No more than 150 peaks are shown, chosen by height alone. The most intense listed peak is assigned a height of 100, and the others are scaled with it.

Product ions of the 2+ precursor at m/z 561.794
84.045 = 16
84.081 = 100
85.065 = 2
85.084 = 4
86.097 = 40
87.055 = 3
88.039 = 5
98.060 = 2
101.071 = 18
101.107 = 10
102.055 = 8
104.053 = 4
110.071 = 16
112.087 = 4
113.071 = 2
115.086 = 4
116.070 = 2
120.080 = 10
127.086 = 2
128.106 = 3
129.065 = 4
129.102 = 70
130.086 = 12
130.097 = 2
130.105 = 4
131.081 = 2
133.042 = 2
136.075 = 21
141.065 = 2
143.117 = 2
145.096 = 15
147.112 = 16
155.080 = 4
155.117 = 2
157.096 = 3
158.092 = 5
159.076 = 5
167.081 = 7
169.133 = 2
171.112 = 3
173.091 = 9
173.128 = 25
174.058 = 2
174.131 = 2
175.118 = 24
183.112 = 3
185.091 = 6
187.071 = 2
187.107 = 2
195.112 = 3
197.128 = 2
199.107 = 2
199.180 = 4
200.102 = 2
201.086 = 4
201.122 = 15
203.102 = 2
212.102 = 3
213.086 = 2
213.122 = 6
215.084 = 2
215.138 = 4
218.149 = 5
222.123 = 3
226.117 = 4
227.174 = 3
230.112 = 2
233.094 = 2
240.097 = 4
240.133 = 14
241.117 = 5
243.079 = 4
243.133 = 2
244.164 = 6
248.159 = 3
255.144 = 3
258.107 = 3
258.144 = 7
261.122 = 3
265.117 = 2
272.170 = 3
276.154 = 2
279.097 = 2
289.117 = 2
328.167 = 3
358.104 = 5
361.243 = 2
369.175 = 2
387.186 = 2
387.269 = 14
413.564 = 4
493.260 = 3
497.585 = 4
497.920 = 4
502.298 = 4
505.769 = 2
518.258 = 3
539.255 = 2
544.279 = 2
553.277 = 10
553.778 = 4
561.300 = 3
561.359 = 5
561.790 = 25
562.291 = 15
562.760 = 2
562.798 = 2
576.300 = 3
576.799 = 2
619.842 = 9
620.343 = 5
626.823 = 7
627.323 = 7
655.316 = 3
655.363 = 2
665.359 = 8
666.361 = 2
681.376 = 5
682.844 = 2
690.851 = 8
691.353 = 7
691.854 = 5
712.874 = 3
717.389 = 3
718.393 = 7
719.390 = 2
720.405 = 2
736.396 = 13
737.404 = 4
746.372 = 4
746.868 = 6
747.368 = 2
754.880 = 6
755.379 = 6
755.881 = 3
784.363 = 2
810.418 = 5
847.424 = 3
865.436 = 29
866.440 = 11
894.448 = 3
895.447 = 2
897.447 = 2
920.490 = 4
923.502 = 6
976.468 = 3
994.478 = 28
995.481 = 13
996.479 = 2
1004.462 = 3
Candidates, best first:
1. KEEAYDLVR - confident
Modifications: none
Elemental formula: C49H79N13O17
Theoretical neutral mass: 1121.5717 Da
Share of listed intensity explained: 45%
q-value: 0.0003
Source protein: N-alpha-acetyltransferase 15, NatA auxiliary subunit (NAA15, A0A671YSV6)
Order not shown by the fragments: L7-V8
Labelled peaks: E-H2O immonium 84.045, K-NH3 immonium 84.081, K-NH3 immonium isotope 85.084, L/I immonium 86.097, D immonium 88.039, a1 101.107, E immonium 102.055, R-NH3 immonium 112.087, Y immonium 136.075, y1-NH3 158.092, y1 175.118, b2-H2O 240.133, b2-NH3 241.117, b2 258.144, b3-H2O 369.175, b3 387.186, y3 387.269, y4 502.298, p-NH3++ 553.277, p-NH3++ isotope 553.778, p++ 561.790, p++ isotope 562.291, p++ 2nd isotope 562.798, y5 665.359, y5 isotope 666.361, y6 736.396, y6 isotope 737.404, y7-H2O 847.424, y7 865.436, y7 isotope 866.440, y8-H2O 976.468, y8 994.478, y8 isotope 995.481, y8 2nd isotope 996.479

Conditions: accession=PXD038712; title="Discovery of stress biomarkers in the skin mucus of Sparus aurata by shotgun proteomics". Taxon: Sparus aurata. Experimental condition: material: skin mucus; treatment: hypoxia. The protease used was trypsin. Acquisition was done on Q Exactive.